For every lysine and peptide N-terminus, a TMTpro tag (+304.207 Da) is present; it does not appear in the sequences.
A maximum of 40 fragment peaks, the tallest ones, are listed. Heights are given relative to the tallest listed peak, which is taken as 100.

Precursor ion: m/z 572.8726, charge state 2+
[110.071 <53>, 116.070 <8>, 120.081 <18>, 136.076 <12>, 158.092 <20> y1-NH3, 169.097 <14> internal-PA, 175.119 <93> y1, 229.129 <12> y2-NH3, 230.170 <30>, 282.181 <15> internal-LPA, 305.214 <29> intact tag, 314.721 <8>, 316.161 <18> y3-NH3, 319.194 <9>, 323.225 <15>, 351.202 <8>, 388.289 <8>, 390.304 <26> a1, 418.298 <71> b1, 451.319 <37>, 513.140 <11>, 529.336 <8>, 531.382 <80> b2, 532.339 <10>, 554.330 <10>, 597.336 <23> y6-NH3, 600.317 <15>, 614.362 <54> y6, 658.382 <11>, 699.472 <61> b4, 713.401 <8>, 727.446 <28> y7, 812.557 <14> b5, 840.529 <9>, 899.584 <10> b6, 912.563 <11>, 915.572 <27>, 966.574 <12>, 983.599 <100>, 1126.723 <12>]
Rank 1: LLPALSAR, 99%
Calculated mass: 1143.7300 Da | Precursor error: +0.5 ppm | Matched intensity: 56% | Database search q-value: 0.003 | Protein: Dynein axonemal assembly factor 5 (Dnaaf5, B9EJR8) | Species: Mus musculus | Neutral mass: 1143.731 Da

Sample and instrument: Material from Mus musculus was analysed. Sample details: strain: C57BL/6J; genotype: wild type; mixed in run: ages 6, 15, 24 and 30 months. The sample was digested using trypsin. Which instrument? Orbitrap Fusion Lumos.